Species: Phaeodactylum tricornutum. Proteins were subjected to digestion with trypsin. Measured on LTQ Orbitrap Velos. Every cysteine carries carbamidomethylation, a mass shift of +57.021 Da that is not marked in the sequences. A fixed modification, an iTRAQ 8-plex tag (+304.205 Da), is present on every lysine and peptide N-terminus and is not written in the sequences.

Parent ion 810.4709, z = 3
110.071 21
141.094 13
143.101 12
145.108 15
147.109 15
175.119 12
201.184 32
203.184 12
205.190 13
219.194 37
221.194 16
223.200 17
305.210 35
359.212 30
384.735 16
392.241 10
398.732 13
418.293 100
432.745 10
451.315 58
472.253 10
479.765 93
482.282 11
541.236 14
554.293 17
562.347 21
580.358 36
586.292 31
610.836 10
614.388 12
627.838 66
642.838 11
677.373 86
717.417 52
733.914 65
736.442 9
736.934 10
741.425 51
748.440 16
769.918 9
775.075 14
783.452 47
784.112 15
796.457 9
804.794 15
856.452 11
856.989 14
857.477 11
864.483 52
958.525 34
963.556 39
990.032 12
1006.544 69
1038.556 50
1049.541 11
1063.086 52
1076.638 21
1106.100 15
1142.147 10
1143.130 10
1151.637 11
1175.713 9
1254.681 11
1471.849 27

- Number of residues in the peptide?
  16 residues long.

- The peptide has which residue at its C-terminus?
  Lysine (K).

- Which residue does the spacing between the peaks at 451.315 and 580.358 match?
  The spacing of 129.043 matches glutamate (E), whose residue mass is 129.043.

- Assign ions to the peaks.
  Imm-H at 110.07; tag ion at 305.21; y3²⁺ at 359.21; b1 at 418.29; y4²⁺ at 432.75; y1 at 451.32; b6²⁺ at 479.77; y5²⁺ at 482.28; internal-PGRDD at 541.24; y2-H2O at 562.35; y2 at 580.36; b9²⁺ at 627.84; b10²⁺ at 677.37; y3 at 717.42; b11²⁺ at 733.91; y10²⁺ at 736.44; b12²⁺ at 783.45; prec-NH3³⁺ at 804.79; b13²⁺ at 856.99; y4 at 864.48; b6 at 958.53; y5 at 963.56; b15²⁺ at 990.03; y15²⁺ at 1006.54; b7-NH3 at 1038.56; y6 at 1076.64; y7 at 1175.71; b9 at 1254.68; y10 at 1471.85

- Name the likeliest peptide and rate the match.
  IPGRDDPAQVIVFHEK
How sure: very likely, 90%
Alternative assignments: n/a

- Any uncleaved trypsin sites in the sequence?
  Yes, 1: after R4.

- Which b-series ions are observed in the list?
  b1, b6, b9, b10, b11, b12, b13 and b15.

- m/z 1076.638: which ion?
  The ion y6 gives the peak at m/z 1076.638; it corresponds to the last 6 residues (IVFHEK), charge 1+.

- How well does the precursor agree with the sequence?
  The calculated m/z equals 810.4635; accordingly, the error equals +9.1 ppm.